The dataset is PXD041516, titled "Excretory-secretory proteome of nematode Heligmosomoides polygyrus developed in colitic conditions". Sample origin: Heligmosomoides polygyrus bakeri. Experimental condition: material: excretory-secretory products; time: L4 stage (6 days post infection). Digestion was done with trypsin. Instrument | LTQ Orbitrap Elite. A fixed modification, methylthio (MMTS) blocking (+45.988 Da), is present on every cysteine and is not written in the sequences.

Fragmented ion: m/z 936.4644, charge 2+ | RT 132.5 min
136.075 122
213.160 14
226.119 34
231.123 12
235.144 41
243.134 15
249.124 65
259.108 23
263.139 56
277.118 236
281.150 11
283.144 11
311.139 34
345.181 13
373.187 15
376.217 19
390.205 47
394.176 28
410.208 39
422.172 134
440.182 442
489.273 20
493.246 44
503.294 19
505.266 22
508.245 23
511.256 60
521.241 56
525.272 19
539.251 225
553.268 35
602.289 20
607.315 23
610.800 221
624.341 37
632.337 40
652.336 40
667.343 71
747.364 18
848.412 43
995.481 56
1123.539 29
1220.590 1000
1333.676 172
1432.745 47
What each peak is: y4 (503.294); y5 (632.337); y6 (747.364); y7 (848.412); y8 (995.481); y9 (1123.539); y10 (1220.590); y10^2+ (610.800); y11 (1333.676); y11^2+ (667.343); y12 (1432.745); b2 (277.118); b3 (440.182); b4 (539.251); b5 (652.336); y3-NH3 (373.187); y9-H2O^2+ (553.268); y10-NH3^2+ (602.289); b2-H2O (259.108); b3-H2O (422.172); b4-H2O (521.241); a2 (249.124); a4 (511.256); a5 (624.341); VL internal (213.160); PQ internal (226.119); YV-CO internal (235.144); EL internal (243.134); YV internal (263.139); FY-CO internal (283.144); FY internal (311.139); FYV internal (410.208); imm Y (136.075)
Suggested sequence: EFYVLPQFTDELQSR (99%)
Intensity explained: 93%; Source protein: Peptidase_M13_N domain-containing protein (HPBE_LOCUS21180, A0A183GFK3); Taxon: Heligmosomoides polygyrus; Neutral mass: 1870.914 Da; Order not shown by the fragments: E1-F2, L12-R15